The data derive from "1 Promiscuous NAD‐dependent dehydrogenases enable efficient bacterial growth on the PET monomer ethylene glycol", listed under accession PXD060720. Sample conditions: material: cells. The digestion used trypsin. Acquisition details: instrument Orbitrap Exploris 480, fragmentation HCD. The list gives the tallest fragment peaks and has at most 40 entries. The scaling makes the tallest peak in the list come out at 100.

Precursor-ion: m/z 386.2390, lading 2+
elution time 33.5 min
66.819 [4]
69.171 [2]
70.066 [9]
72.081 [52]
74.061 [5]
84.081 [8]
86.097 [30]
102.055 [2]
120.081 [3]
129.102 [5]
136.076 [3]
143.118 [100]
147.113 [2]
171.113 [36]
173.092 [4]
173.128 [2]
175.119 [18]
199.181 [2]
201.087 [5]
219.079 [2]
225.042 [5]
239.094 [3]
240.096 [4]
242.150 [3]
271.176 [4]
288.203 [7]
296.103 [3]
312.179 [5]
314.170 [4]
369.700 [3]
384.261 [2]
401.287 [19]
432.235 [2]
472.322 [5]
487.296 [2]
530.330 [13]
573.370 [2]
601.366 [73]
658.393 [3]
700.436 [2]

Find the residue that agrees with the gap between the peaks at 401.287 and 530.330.
The match is glutamate (E): gap 129.043, residue mass 129.043.

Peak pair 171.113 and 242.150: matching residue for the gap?
gap=71.037; residue=alanine (A); residue mass=71.037

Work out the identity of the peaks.
175.119: y1; 288.203: y2; 401.287: y3; 530.330: y4; 601.366: y5; 700.436: y6; 171.113: b2; 242.150: b3; 271.176: y2-NH3; 384.261: y3-NH3; 143.118: a2; 173.092: internal-AE-CO; 201.087: internal-AE; 314.170: internal-AEL; 72.081: imm V; 86.097: imm L/I; 102.055: imm E

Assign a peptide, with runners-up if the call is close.
AVAELIR
ID confidence: high, 90%

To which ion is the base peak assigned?
The annotation at m/z 143.118 is a2, which stands for the first 2 residues (AV), charge 1+, minus CO.

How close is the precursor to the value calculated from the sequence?
Calculated m/z 386.2398 implies an error of -2.1 ppm.